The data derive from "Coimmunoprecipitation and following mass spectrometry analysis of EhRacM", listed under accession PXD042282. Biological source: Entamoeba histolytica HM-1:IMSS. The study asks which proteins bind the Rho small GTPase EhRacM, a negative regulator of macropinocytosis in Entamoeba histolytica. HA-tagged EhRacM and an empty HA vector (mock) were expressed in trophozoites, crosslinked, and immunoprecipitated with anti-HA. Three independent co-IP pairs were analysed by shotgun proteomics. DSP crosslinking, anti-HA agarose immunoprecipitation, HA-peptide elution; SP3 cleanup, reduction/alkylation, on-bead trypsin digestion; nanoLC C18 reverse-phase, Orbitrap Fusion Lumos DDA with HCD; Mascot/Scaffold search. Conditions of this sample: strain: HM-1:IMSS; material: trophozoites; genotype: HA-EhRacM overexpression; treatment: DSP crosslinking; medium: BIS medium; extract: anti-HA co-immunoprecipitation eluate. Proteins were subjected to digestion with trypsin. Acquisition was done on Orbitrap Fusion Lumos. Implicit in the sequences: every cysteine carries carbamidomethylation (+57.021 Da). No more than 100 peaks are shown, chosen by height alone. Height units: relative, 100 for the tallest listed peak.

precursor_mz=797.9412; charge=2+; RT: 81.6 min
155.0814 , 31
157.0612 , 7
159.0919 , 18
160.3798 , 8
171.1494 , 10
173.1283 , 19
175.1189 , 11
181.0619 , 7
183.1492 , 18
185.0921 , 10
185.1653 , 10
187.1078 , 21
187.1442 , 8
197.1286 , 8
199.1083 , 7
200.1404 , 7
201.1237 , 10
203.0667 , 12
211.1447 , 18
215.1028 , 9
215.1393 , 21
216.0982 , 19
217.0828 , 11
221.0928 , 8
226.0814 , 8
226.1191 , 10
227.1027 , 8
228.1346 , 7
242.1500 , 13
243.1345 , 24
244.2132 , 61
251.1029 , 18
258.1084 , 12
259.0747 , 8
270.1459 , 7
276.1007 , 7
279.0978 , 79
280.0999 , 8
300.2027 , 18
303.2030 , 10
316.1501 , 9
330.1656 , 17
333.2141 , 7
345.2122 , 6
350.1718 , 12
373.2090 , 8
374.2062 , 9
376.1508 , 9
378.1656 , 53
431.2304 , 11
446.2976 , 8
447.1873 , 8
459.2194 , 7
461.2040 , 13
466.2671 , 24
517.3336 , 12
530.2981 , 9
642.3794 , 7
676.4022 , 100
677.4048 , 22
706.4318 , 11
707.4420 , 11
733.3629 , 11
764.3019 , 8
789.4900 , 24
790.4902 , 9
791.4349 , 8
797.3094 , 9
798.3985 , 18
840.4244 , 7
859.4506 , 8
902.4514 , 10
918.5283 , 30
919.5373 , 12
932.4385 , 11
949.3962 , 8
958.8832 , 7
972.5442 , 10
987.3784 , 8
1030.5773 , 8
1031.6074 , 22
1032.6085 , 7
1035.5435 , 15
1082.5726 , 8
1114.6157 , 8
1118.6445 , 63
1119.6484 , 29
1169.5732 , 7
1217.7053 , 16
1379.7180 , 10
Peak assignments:
251.1029  a2
279.0978  b2
280.0999  b2+i
303.2030  y3
330.1656  int SIE
350.1718  a3
374.2062  int PLY
378.1656  b3
431.2304  int PLYG
459.2194  b4-H2O
466.2671  y4
530.2981  int PLYGV
676.4022  y6
677.4048  y6+i
789.4900  y7
790.4902  y7+i
918.5283  y8
919.5373  y8+i
1031.6074  y9
1032.6085  y9+i
1118.6445  y10
1119.6484  y10+i
1217.7053  y11
Proposed sequence: YDVVSIEIPLYGVK
Confidence: almost certain
Chemical formula: C76H119N15O22
Calculated monoisotopic mass: 1593.8654 Da
Explained intensity: 43%
Bonds covered: 9 of 13
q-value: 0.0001
Protein match: MHD domain-containing protein (EHI_189900, C4M721)
Position in protein: 368-381
Species: Entamoeba histolytica